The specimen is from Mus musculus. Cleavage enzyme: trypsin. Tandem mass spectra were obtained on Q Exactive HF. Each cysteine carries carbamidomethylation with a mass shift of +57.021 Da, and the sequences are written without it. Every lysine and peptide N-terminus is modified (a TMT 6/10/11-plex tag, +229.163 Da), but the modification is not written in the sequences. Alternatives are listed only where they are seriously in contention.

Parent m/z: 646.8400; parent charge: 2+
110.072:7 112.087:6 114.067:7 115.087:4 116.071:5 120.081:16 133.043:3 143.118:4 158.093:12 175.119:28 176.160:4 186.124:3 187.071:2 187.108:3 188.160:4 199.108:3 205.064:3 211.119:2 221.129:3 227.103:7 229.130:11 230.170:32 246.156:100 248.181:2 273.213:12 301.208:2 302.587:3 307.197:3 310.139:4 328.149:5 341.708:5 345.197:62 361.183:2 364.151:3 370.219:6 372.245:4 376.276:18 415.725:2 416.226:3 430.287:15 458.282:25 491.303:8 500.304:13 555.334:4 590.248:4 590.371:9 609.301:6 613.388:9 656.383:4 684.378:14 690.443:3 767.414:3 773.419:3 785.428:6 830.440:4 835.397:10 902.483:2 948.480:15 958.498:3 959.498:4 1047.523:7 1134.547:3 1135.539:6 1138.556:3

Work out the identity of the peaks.
- 175.12: y1
- 246.16: y2
- 361.18: y3
- 609.30: y5
- 835.40: y7
- 948.48: y8
- 345.20: b1
- 458.28: b2
- 555.33: b3
- 684.38: b4
- 785.43: b5
- 1047.52: b7
- 158.09: y1-NH3
- 229.13: y2-NH3
- 767.41: b5-H2O
- 430.29: a2
- 656.38: a4
- 187.07: int. DA
- 199.11: int. PE-CO
- 227.10: int. PE
- 310.14: int. PET-H2O
- 328.15: int. PET
- 364.15: int. TFD
- 590.25: int. PETFD
- 112.09: immonium R-NH3
- 120.08: immonium F
- 230.17: intact tag

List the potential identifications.
DLPETFDAR
How sure: 0.99

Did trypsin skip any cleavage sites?
No missed sites.

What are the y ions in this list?
y1, y2, y3, y5, y7 and y8.